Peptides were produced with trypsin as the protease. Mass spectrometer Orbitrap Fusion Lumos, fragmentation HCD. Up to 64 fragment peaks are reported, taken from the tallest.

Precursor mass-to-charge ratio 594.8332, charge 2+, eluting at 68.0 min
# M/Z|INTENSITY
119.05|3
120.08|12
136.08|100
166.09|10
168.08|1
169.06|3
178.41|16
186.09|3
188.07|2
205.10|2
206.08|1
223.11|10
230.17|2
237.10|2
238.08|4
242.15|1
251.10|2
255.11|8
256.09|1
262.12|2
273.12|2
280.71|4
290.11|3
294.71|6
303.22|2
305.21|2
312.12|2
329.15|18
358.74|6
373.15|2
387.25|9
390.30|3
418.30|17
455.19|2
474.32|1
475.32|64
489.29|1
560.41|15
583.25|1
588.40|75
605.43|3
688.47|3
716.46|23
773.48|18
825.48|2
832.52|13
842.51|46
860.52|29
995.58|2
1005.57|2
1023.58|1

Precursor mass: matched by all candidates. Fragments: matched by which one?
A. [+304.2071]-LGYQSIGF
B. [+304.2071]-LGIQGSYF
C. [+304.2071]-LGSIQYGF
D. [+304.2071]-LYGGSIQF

Answer: B, [+304.2071]-LGIQGSYF. Totals of matched b and y ions: 5 for A, 9 for B, 5 for C and 3 for D.

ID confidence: 0.99
Peak identities: {"imm F": 120.08, "imm Y": 136.08, "y(1)": 166.09, "internal QG": 186.09, "internal SY-CO": 223.11, "internal IQ": 242.15, "internal SY": 251.10, "internal QGS-H2O": 255.11, "internal QGS": 273.12, "tag ion": 305.21, "y(2)": 329.15, "a(1)": 390.30, "b(1)": 418.30, "y(4)-H2O": 455.19, "b(2)": 475.32, "a(3)": 560.41, "y(5)-H2O": 583.25, "b(3)": 588.40, "a(4)": 688.47, "b(4)": 716.46, "b(5)": 773.48, "a(6)": 832.52, "b(6)-H2O": 842.51, "b(6)": 860.52, "a(7)": 995.58, "b(7)-H2O": 1005.57, "b(7)": 1023.58}